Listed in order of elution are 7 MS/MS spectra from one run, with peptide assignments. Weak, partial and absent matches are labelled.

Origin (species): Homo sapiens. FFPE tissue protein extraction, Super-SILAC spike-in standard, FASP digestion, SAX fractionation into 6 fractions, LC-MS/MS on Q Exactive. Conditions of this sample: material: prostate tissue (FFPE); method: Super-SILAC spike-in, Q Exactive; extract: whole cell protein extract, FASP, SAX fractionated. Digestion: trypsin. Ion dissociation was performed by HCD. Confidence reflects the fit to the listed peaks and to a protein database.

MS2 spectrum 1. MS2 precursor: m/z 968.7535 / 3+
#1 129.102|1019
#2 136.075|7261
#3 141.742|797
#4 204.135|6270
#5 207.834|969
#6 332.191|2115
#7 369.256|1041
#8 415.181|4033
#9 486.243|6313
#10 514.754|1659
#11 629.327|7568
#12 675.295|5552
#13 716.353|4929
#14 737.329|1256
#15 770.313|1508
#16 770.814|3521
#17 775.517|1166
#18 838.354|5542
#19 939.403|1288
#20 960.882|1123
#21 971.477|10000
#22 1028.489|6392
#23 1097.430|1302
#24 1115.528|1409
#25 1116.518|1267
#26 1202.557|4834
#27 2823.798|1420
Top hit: LGEDPYYTEN(deam)GGGQGYSSGPGTSPEAQGK (0.80) or LGEDPYYTENGGGQ(deam)GYSSGPGTSPEAQGK (0.10)
Protein's organism: Homo sapiens | Measured neutral mass: 2903.239 Da
Annotation (first sequence):
#1 129.102|1019 [y1-H2O]
#2 136.075|7261 [imm. Y]
#3 141.742|797 [?]
#4 204.135|6270 [y2]
#5 207.834|969 [?]
#6 332.191|2115 [y3]
#7 369.256|1041 [?]
#8 415.181|4033 [b4]
#9 486.243|6313 [y10^2]
#10 514.754|1659 [y11^2]
#11 629.327|7568 [y6]
#12 675.295|5552 [b6]
#13 716.353|4929 [y7]
#14 737.329|1256 [?]
#15 770.313|1508 [?]
#16 770.814|3521 [?]
#17 775.517|1166 [?]
#18 838.354|5542 [b7]
#19 939.403|1288 [b8]
#20 960.882|1123 [?]
#21 971.477|10000 [y10]
#22 1028.489|6392 [y11]
#23 1097.430|1302 [?]
#24 1115.528|1409 [y12]
#25 1116.518|1267 [?]
#26 1202.557|4834 [y13]
#27 2823.798|1420 [?]

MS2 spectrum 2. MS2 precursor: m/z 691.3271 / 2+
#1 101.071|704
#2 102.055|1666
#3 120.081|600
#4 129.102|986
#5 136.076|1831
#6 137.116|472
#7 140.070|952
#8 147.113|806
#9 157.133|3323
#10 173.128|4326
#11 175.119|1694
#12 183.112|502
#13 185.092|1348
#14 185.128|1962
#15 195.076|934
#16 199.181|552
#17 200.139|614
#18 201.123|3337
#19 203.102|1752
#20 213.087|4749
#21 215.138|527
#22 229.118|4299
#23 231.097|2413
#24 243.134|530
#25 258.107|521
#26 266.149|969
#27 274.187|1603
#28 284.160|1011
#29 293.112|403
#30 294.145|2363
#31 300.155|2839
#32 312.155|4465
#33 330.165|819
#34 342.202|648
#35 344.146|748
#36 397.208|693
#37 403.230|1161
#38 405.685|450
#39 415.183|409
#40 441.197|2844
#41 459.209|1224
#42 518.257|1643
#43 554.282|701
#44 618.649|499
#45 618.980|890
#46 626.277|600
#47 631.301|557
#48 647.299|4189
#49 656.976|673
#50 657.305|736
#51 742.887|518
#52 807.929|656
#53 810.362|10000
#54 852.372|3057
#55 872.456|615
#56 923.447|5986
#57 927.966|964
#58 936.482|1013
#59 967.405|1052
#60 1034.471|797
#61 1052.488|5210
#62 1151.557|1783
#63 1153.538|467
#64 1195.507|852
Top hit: ETVQ(deam)LYEDEVR (0.99)
Calculated mass: 1380.6409 Da | Precursor error: -0.9 ppm | Cleavages seen: 9 of 10 | Protein's organism: Homo sapiens | Measured neutral mass: 1380.640 Da | Stretches of unproven order: E1-T2
Annotation:
#1 101.071|704 [?]
#2 102.055|1666 [a1]
#3 120.081|600 [?]
#4 129.102|986 [?]
#5 136.076|1831 [imm. Y]
#6 137.116|472 [?]
#7 140.070|952 [?]
#8 147.113|806 [?]
#9 157.133|3323 [?]
#10 173.128|4326 [int. TV-CO]
#11 175.119|1694 [y1]
#12 183.112|502 [int. TV-H2O]
#13 185.092|1348 [?]
#14 185.128|1962 [?]
#15 195.076|934 [?]
#16 199.181|552 [?]
#17 200.139|614 [?]
#18 201.123|3337 [int. TV]
#19 203.102|1752 [a2]
#20 213.087|4749 [b2-H2O]
#21 215.138|527 [int. Q(deam)L-CO]
#22 229.118|4299 [int. VQ(deam)]
#23 231.097|2413 [b2]
#24 243.134|530 [int. Q(deam)L]
#25 258.107|521 [?]
#26 266.149|969 [?]
#27 274.187|1603 [y2]
#28 284.160|1011 [?]
#29 293.112|403 [int. YE]
#30 294.145|2363 [?]
#31 300.155|2839 [?]
#32 312.155|4465 [b3-H2O]
#33 330.165|819 [b3]
#34 342.202|648 [int. VQ(deam)L]
#35 344.146|748 [int. DEV]
#36 397.208|693 [?]
#37 403.230|1161 [y3]
#38 405.685|450 [y6^2]
#39 415.183|409 [?]
#40 441.197|2844 [b4-H2O]
#41 459.209|1224 [b4]
#42 518.257|1643 [y4]
#43 554.282|701 [b5-H2O]
#44 618.649|499 [?]
#45 618.980|890 [?]
#46 626.277|600 [?]
#47 631.301|557 [?]
#48 647.299|4189 [y5]
#49 656.976|673 [?]
#50 657.305|736 [?]
#51 742.887|518 [?]
#52 807.929|656 [?]
#53 810.362|10000 [y6]
#54 852.372|3057 [?]
#55 872.456|615 [?]
#56 923.447|5986 [y7]
#57 927.966|964 [?]
#58 936.482|1013 [?]
#59 967.405|1052 [?]
#60 1034.471|797 [y8-H2O]
#61 1052.488|5210 [y8]
#62 1151.557|1783 [y9]
#63 1153.538|467 [?]
#64 1195.507|852 [?]

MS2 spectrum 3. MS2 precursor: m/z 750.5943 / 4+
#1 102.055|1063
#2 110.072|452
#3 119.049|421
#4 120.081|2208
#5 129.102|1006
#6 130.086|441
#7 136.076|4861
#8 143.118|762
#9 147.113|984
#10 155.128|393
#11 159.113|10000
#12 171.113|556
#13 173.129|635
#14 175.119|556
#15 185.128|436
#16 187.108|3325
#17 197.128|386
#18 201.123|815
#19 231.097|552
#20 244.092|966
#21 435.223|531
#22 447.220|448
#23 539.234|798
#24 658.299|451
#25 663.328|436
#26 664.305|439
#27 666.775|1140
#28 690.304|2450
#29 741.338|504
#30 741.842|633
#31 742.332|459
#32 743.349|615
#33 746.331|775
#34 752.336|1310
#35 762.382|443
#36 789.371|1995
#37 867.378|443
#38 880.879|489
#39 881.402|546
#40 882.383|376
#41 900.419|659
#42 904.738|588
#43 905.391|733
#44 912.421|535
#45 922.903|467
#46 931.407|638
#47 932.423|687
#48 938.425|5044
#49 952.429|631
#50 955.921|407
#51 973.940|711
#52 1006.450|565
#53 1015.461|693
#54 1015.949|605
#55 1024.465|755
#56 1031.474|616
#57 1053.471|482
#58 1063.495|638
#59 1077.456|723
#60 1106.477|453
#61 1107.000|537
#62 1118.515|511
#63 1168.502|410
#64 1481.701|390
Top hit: SVTGFDSAHDTERN(deam)LTVDTYVNENGEK (0.90)
Calculated mass: 2998.3428 Da | Precursor error: +1.8 ppm | Cleavages seen: 10 of 26 | Protein's organism: Homo sapiens | Measured neutral mass: 2998.348 Da | Stretches of unproven order: S1-V2, G4-N14, L15-V17, N22-E23, N24-E26
Annotation:
#1 102.055|1063 [imm. E]
#2 110.072|452 [imm. H]
#3 119.049|421 [?]
#4 120.081|2208 [imm. F]
#5 129.102|1006 [y1-H2O]
#6 130.086|441 [y1-NH3]
#7 136.076|4861 [imm. Y]
#8 143.118|762 [?]
#9 147.113|984 [y1]
#10 155.128|393 [?]
#11 159.113|10000 [a2]
#12 171.113|556 [?]
#13 173.129|635 [int. VT-CO]
#14 175.119|556 [?]
#15 185.128|436 [?]
#16 187.108|3325 [b2]
#17 197.128|386 [?]
#18 201.123|815 [int. VT]
#19 231.097|552 [int. TE]
#20 244.092|966 [int. NE]
#21 435.223|531 [?]
#22 447.220|448 [y4]
#23 539.234|798 [?]
#24 658.299|451 [?]
#25 663.328|436 [?]
#26 664.305|439 [?]
#27 666.775|1140 [?]
#28 690.304|2450 [y6]
#29 741.338|504 [?]
#30 741.842|633 [?]
#31 742.332|459 [?]
#32 743.349|615 [?]
#33 746.331|775 [precursor-NH3^4]
#34 752.336|1310 [?]
#35 762.382|443 [?]
#36 789.371|1995 [y7]
#37 867.378|443 [?]
#38 880.879|489 [?]
#39 881.402|546 [?]
#40 882.383|376 [?]
#41 900.419|659 [?]
#42 904.738|588 [y24^3]
#43 905.391|733 [?]
#44 912.421|535 [?]
#45 922.903|467 [?]
#46 931.407|638 [?]
#47 932.423|687 [?]
#48 938.425|5044 [y25^3]
#49 952.429|631 [y8]
#50 955.921|407 [?]
#51 973.940|711 [b18^2]
#52 1006.450|565 [?]
#53 1015.461|693 [b19-H2O^2]
#54 1015.949|605 [b19-NH3^2]
#55 1024.465|755 [b19^2]
#56 1031.474|616 [?]
#57 1053.471|482 [y9]
#58 1063.495|638 [?]
#59 1077.456|723 [?]
#60 1106.477|453 [?]
#61 1107.000|537 [?]
#62 1118.515|511 [?]
#63 1168.502|410 [y10]
#64 1481.701|390 [y13]

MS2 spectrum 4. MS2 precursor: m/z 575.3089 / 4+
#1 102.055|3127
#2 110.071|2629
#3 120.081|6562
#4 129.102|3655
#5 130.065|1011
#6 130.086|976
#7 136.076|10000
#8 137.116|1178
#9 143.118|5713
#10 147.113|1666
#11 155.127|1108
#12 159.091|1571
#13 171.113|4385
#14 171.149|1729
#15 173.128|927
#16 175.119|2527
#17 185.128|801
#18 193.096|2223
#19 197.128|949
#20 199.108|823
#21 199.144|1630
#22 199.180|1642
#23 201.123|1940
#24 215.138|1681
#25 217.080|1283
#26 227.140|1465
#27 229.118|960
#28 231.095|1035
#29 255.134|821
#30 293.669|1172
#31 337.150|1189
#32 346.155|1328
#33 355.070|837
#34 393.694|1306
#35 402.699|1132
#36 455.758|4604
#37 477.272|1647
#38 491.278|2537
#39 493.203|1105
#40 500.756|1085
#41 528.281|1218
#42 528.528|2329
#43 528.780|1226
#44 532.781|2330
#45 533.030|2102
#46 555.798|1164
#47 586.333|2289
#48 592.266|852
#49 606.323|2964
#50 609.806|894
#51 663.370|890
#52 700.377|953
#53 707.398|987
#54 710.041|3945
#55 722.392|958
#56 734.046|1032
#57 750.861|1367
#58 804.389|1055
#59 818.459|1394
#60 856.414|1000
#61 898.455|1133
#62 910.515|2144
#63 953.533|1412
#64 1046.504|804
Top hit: VAPEEHPTLLTEAPLNPKAN(deam)R (0.90)
Calculated mass: 2297.2016 Da | Precursor error: +2.1 ppm | Cleavages seen: 9 of 20 | Measured neutral mass: 2297.206 Da | Stretches of unproven order: V1-A2, P3-H6, P7-L10, P14-L15, P17-N20
Annotation:
#1 102.055|3127 [imm. E]
#2 110.071|2629 [imm. H]
#3 120.081|6562 [?]
#4 129.102|3655 [?]
#5 130.065|1011 [?]
#6 130.086|976 [?]
#7 136.076|10000 [?]
#8 137.116|1178 [?]
#9 143.118|5713 [a2]
#10 147.113|1666 [?]
#11 155.127|1108 [?]
#12 159.091|1571 [?]
#13 171.113|4385 [b2]
#14 171.149|1729 [?]
#15 173.128|927 [?]
#16 175.119|2527 [y1]
#17 185.128|801 [?]
#18 193.096|2223 [?]
#19 197.128|949 [?]
#20 199.108|823 [?]
#21 199.144|1630 [?]
#22 199.180|1642 [?]
#23 201.123|1940 [?]
#24 215.138|1681 [?]
#25 217.080|1283 [?]
#26 227.140|1465 [?]
#27 229.118|960 [?]
#28 231.095|1035 [?]
#29 255.134|821 [?]
#30 293.669|1172 [y5^2]
#31 337.150|1189 [?]
#32 346.155|1328 [?]
#33 355.070|837 [?]
#34 393.694|1306 [?]
#35 402.699|1132 [?]
#36 455.758|4604 [y8^2]
#37 477.272|1647 [?]
#38 491.278|2537 [y9^2]
#39 493.203|1105 [int. PEEH]
#40 500.756|1085 [?]
#41 528.281|1218 [?]
#42 528.528|2329 [?]
#43 528.780|1226 [?]
#44 532.781|2330 [y19^4]
#45 533.030|2102 [y19^4 M+1]
#46 555.798|1164 [y10^2]
#47 586.333|2289 [y5]
#48 592.266|852 [?]
#49 606.323|2964 [y11^2]
#50 609.806|894 [?]
#51 663.370|890 [?]
#52 700.377|953 [y6]
#53 707.398|987 [?]
#54 710.041|3945 [y19^3]
#55 722.392|958 [?]
#56 734.046|1032 [?]
#57 750.861|1367 [?]
#58 804.389|1055 [?]
#59 818.459|1394 [y15^2]
#60 856.414|1000 [?]
#61 898.455|1133 [?]
#62 910.515|2144 [y8]
#63 953.533|1412 [?]
#64 1046.504|804 [?]

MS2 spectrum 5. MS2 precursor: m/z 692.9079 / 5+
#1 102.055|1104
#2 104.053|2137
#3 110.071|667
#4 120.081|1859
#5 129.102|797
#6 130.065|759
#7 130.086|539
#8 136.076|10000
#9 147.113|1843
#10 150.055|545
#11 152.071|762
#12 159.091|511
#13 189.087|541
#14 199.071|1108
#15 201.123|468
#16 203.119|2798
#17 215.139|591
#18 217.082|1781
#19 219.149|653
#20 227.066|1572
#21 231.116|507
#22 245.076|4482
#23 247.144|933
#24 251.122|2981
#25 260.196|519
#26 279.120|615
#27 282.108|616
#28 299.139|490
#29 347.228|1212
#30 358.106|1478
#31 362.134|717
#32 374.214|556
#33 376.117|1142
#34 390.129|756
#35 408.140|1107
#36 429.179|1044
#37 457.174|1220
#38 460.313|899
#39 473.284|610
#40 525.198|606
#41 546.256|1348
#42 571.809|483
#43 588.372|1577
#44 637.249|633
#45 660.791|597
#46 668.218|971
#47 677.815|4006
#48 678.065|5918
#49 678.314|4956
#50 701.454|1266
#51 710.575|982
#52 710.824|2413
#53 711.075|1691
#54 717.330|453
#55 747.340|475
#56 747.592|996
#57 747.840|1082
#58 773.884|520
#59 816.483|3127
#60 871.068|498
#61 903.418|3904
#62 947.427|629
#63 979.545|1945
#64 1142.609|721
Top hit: EDMVFMPDEDERKEYILNDTGC(cam)HYVGAAR (0.90)
Calculated mass: 3459.5170 Da | Precursor error: -4.0 ppm | Cleavages seen: 9 of 28 | Protein's organism: Homo sapiens | Measured neutral mass: 3459.503 Da | Stretches of unproven order: E1-D2, V4-M6, D8-I16, N18-D19, T20-Y24, G26-R29
Annotation:
#1 102.055|1104 [a1]
#2 104.053|2137 [imm. M]
#3 110.071|667 [imm. H]
#4 120.081|1859 [imm. F]
#5 129.102|797 [?]
#6 130.065|759 [?]
#7 130.086|539 [?]
#8 136.076|10000 [imm. Y]
#9 147.113|1843 [?]
#10 150.055|545 [?]
#11 152.071|762 [?]
#12 159.091|511 [?]
#13 189.087|541 [?]
#14 199.071|1108 [?]
#15 201.123|468 [?]
#16 203.119|2798 [?]
#17 215.139|591 [?]
#18 217.082|1781 [a2]
#19 219.149|653 [?]
#20 227.066|1572 [b2-H2O]
#21 231.116|507 [?]
#22 245.076|4482 [b2]
#23 247.144|933 [?]
#24 251.122|2981 [?]
#25 260.196|519 [?]
#26 279.120|615 [?]
#27 282.108|616 [?]
#28 299.139|490 [?]
#29 347.228|1212 [?]
#30 358.106|1478 [b3-H2O]
#31 362.134|717 [?]
#32 374.214|556 [y4]
#33 376.117|1142 [b3]
#34 390.129|756 [?]
#35 408.140|1107 [?]
#36 429.179|1044 [?]
#37 457.174|1220 [b4-H2O]
#38 460.313|899 [?]
#39 473.284|610 [y5]
#40 525.198|606 [?]
#41 546.256|1348 [y10^2]
#42 571.809|483 [?]
#43 588.372|1577 [?]
#44 637.249|633 [?]
#45 660.791|597 [y12^2]
#46 668.218|971 [?]
#47 677.815|4006 [?]
#48 678.065|5918 [?]
#49 678.314|4956 [?]
#50 701.454|1266 [?]
#51 710.575|982 [?]
#52 710.824|2413 [?]
#53 711.075|1691 [?]
#54 717.330|453 [y13^2]
#55 747.340|475 [?]
#56 747.592|996 [?]
#57 747.840|1082 [?]
#58 773.884|520 [?]
#59 816.483|3127 [?]
#60 871.068|498 [y22^3]
#61 903.418|3904 [y23^3]
#62 947.427|629 [?]
#63 979.545|1945 [?]
#64 1142.609|721 [?]

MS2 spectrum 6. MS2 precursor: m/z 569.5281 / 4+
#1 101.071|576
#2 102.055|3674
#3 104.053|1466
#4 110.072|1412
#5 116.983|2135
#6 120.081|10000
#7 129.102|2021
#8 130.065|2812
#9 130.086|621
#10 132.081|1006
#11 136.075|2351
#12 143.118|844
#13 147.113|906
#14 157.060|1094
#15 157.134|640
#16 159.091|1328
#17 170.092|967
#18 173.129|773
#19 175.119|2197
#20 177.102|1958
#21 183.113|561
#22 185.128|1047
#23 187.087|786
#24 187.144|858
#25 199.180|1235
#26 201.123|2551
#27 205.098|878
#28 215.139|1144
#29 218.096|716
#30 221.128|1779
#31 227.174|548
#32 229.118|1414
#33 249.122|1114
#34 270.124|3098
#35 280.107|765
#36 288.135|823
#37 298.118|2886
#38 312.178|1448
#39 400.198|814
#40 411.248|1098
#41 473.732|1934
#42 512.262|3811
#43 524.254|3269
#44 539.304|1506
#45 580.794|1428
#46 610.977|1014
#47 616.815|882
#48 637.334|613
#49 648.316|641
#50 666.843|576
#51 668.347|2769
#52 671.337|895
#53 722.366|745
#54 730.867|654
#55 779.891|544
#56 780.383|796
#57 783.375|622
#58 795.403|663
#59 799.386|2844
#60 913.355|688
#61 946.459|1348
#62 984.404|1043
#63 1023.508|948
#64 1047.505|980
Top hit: EWEN(deam)NKEALLTFMEQVHR (0.45) or EWENN(deam)KEALLTFMEQVHR (0.45)
Protein's organism: Homo sapiens | Measured neutral mass: 2274.083 Da
Annotation (first sequence):
#1 101.071|576 [imm. Q]
#2 102.055|3674 [a1]
#3 104.053|1466 [imm. M]
#4 110.072|1412 [imm. H]
#5 116.983|2135 [?]
#6 120.081|10000 [imm. F]
#7 129.102|2021 [?]
#8 130.065|2812 [?]
#9 130.086|621 [?]
#10 132.081|1006 [?]
#11 136.075|2351 [?]
#12 143.118|844 [?]
#13 147.113|906 [?]
#14 157.060|1094 [?]
#15 157.134|640 [int. AL-CO]
#16 159.091|1328 [imm. W]
#17 170.092|967 [?]
#18 173.129|773 [?]
#19 175.119|2197 [y1]
#20 177.102|1958 [?]
#21 183.113|561 [?]
#22 185.128|1047 [int. AL]
#23 187.087|786 [?]
#24 187.144|858 [int. LT-CO]
#25 199.180|1235 [int. LL-CO]
#26 201.123|2551 [?]
#27 205.098|878 [?]
#28 215.139|1144 [int. LT]
#29 218.096|716 [?]
#30 221.128|1779 [int. TF-CO]
#31 227.174|548 [int. LL]
#32 229.118|1414 [?]
#33 249.122|1114 [int. TF]
#34 270.124|3098 [?]
#35 280.107|765 [?]
#36 288.135|823 [a2]
#37 298.118|2886 [b2-H2O]
#38 312.178|1448 [y2]
#39 400.198|814 [y6^2]
#40 411.248|1098 [y3]
#41 473.732|1934 [y7^2]
#42 512.262|3811 [?]
#43 524.254|3269 [y8^2]
#44 539.304|1506 [y4]
#45 580.794|1428 [y9^2]
#46 610.977|1014 [y15^3]
#47 616.815|882 [?]
#48 637.334|613 [y10^2]
#49 648.316|641 [?]
#50 666.843|576 [?]
#51 668.347|2769 [y5]
#52 671.337|895 [?]
#53 722.366|745 [?]
#54 730.867|654 [?]
#55 779.891|544 [?]
#56 780.383|796 [?]
#57 783.375|622 [?]
#58 795.403|663 [?]
#59 799.386|2844 [y6]
#60 913.355|688 [?]
#61 946.459|1348 [y7]
#62 984.404|1043 [b8-H2O]
#63 1023.508|948 [?]
#64 1047.505|980 [y8]

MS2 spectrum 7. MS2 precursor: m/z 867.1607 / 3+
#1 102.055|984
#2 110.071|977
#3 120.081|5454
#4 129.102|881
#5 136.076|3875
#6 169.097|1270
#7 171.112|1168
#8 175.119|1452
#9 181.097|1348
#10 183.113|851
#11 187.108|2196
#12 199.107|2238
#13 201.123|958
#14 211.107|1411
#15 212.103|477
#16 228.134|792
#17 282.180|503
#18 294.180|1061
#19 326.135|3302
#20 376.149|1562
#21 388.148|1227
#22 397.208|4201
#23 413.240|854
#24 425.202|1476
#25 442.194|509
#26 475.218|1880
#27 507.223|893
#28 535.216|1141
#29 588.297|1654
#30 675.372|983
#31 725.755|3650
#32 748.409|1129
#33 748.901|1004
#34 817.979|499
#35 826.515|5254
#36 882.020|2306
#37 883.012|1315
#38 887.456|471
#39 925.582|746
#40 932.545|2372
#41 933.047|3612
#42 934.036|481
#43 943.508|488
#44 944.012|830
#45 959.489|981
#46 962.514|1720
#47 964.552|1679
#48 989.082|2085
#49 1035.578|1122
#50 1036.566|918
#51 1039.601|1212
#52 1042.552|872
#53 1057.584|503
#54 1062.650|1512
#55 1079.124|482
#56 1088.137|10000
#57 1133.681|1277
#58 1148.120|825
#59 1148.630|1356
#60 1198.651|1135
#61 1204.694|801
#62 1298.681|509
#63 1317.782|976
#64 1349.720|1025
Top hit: (pyro)-QVDVPTLTGAFGILAAHVPTLQVLR (0.99)
Calculated mass: 2598.4534 Da | Precursor error: +2.7 ppm | Cleavages seen: 14 of 24 | Protein's organism: Homo sapiens | Measured neutral mass: 2598.460 Da | Stretches of unproven order: Q1-V2, G9-A10, F11-I13, L14-A15, P19-L24
Annotation:
#1 102.055|984 [?]
#2 110.071|977 [imm. H]
#3 120.081|5454 [imm. F]
#4 129.102|881 [?]
#5 136.076|3875 [?]
#6 169.097|1270 [?]
#7 171.112|1168 [int. GI]
#8 175.119|1452 [y1]
#9 181.097|1348 [int. PT-H2O]
#10 183.113|851 [a2]
#11 187.108|2196 [?]
#12 199.107|2238 [int. PT]
#13 201.123|958 [?]
#14 211.107|1411 [b2]
#15 212.103|477 [?]
#16 228.134|792 [int. QV]
#17 282.180|503 [?]
#18 294.180|1061 [?]
#19 326.135|3302 [b3]
#20 376.149|1562 [?]
#21 388.148|1227 [?]
#22 397.208|4201 [a4]
#23 413.240|854 [int. PTLT]
#24 425.202|1476 [b4]
#25 442.194|509 [?]
#26 475.218|1880 [?]
#27 507.223|893 [?]
#28 535.216|1141 [?]
#29 588.297|1654 [?]
#30 675.372|983 [?]
#31 725.755|3650 [?]
#32 748.409|1129 [?]
#33 748.901|1004 [?]
#34 817.979|499 [y15^2]
#35 826.515|5254 [y7]
#36 882.020|2306 [y17^2]
#37 883.012|1315 [?]
#38 887.456|471 [?]
#39 925.582|746 [y8]
#40 932.545|2372 [y18^2]
#41 933.047|3612 [y18^2 M+1]
#42 934.036|481 [?]
#43 943.508|488 [?]
#44 944.012|830 [?]
#45 959.489|981 [?]
#46 962.514|1720 [?]
#47 964.552|1679 [?]
#48 989.082|2085 [y19^2]
#49 1035.578|1122 [?]
#50 1036.566|918 [?]
#51 1039.601|1212 [y20^2]
#52 1042.552|872 [?]
#53 1057.584|503 [?]
#54 1062.650|1512 [y9]
#55 1079.124|482 [y21-H2O^2]
#56 1088.137|10000 [y21^2]
#57 1133.681|1277 [y10]
#58 1148.120|825 [b23-NH3^2]
#59 1148.630|1356 [b23-NH3^2 M+1]
#60 1198.651|1135 [?]
#61 1204.694|801 [?]
#62 1298.681|509 [?]
#63 1317.782|976 [y12]
#64 1349.720|1025 [?]